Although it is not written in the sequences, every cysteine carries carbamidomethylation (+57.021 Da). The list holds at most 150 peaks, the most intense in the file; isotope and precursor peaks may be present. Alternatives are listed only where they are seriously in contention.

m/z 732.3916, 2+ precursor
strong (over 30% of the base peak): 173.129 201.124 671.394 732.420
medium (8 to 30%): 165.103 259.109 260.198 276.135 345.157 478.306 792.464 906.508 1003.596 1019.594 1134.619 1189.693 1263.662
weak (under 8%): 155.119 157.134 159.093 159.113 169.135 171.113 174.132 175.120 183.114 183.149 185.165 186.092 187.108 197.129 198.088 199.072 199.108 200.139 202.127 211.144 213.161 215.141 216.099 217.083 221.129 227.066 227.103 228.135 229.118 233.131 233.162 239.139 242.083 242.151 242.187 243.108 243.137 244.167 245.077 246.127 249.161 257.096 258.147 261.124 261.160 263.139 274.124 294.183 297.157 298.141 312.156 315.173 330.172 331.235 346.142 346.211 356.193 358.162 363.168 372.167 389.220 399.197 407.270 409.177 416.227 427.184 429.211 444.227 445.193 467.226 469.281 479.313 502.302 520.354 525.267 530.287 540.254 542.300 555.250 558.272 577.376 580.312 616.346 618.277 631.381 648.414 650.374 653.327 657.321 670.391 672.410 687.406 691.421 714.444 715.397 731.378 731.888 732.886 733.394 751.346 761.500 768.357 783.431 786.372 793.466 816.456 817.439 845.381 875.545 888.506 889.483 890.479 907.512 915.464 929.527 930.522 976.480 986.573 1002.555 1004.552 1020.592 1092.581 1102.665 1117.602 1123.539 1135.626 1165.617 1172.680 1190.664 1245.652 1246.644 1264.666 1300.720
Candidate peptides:
- SLEDLNTNVFALK [99%]
Mods: none
Error: +1.3 ppm
Source protein: Peroxisomal membrane protein PEX14 (692961, Q2F5N4)
Residues: 132-144
Species: Bombyx mori
Order not shown by the fragments: S1-L2, L12-K13
Annotated peaks: 260.198 -> y2 | 331.235 -> y3 | 478.306 -> y4 | 577.376 -> y5 | 691.421 -> y6 | 346.211 -> y6++ | 792.464 -> y7 | 906.508 -> y8 | 1019.594 -> y9 | 1134.619 -> y10 | 1263.662 -> y11 | 201.124 -> b2 | 445.193 -> b4 | 558.272 -> b5 | 242.187 -> y2-H2O | 888.506 -> y8-H2O | 889.483 -> y8-NH3 | 1002.555 -> y9-NH3 | 1117.602 -> y10-NH3 | 1245.652 -> y11-H2O | 1246.644 -> y11-NH3 | 183.114 -> b2-H2O | 312.156 -> b3-H2O | 427.184 -> b4-H2O | 173.129 -> a2 | 530.287 -> a5 | 358.162 -> int. LED | 429.211 -> int. NTNV | 174.132 -> a2 M+1 | 202.127 -> b2 M+1 | 479.313 -> y4 M+1 | 793.466 -> y7 M+1 | 890.479 -> y8-NH3 M+1 | 907.512 -> y8 M+1 | 1020.592 -> y9 M+1 | 1135.626 -> y10 M+1 | 1264.666 -> y11 M+1

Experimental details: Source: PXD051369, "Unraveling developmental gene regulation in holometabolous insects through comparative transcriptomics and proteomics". Species: Bombyx mori. Conditions of this sample: material: whole animal; time: pupa, day 3 post-pupation; stage: pupa. The peptides come from proteins digested with trypsin. MS instrument: Orbitrap Exploris 480 | fragmentation: HCD.